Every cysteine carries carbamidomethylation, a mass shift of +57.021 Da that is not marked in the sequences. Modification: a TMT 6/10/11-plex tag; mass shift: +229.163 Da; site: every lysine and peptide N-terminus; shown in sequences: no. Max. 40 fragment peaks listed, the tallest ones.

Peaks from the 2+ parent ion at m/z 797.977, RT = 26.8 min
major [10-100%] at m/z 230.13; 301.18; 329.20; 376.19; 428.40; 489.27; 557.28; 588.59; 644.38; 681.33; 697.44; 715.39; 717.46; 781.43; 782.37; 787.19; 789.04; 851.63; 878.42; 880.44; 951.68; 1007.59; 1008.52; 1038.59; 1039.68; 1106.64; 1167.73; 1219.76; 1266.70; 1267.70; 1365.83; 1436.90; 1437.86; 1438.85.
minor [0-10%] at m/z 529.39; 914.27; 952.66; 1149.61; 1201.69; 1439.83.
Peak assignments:
301.18: a1
329.20: b1
376.19: y1
428.40: b2
489.27: y2
529.39: a3
557.28: b3
588.59: y3
644.38: b4
697.44: b5-H2O
715.39: b5
717.46: y4
789.04: parent-H2O++
878.42: b6
880.44: y5
951.68: y6
952.66: y6 isotope
1007.59: b7
1008.52: b7 isotope
1038.59: y7
1039.68: y7 isotope
1106.64: b8
1149.61: y8-H2O
1167.73: y8
1201.69: b9-H2O
1219.76: b9
1266.70: y9
1267.70: y9 isotope
Rank 1: VVESAYEVIK 0.99
Modifications: only the fixed ones
Calculated monoisotopic mass: 1593.9384 Da
Matched intensity: 77%
Backbone bonds with an ion: 9 of 9
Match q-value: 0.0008
Neutral mass: 1593.939 Da
Cleavage: one end was not made by the enzyme
Order not fixed by the main ion series: none

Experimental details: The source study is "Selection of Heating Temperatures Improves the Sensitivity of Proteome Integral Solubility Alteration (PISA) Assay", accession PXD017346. This one is from Homo sapiens. Lysates reduced (TCEP), alkylated (iodoacetamide), SP3 on-bead Lys-C/trypsin digestion, TMT labelling, pooling, high-pH reversed-phase fractionation into 24 fractions; LC-MS/MS with FAIMS on Orbitrap Fusion. Conditions of this sample: material: cell line lysate. Peptides were produced with trypsin as the protease. How were the spectra acquired? On Orbitrap Fusion, using CID. Fragments were measured at unit resolution, so match them within 0.5 m/z.